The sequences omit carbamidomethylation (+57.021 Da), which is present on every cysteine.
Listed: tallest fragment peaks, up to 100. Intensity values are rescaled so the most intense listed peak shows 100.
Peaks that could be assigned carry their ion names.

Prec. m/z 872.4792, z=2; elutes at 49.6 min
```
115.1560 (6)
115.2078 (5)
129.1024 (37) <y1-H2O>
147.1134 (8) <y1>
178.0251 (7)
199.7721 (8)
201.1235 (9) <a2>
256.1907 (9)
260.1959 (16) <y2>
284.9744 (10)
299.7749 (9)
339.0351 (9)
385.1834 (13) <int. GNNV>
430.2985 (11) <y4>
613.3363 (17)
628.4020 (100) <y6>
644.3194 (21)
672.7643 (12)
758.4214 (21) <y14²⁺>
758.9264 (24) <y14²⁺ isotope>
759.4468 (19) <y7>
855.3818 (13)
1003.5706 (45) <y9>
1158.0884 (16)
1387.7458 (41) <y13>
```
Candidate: DIKGNNVMLMPTGIIK - 99%
Mods: none | Monoisotopic mass: 1742.9423 Da | Explained intensity: 71% | Backbone bonds with an ion: 8 of 15 | Protein match: Mitogen-activated protein kinase kinase kinase 19 (MAP3K19, Q56UN5) | Protein positions: 1186-1201 | Stretches of unproven order: D1-I2, G4-V7, M8-L9, P11-T12, G13-I14

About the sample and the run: Source organism: Homo sapiens. Enzyme: trypsin. How were the ions fragmented? By HCD.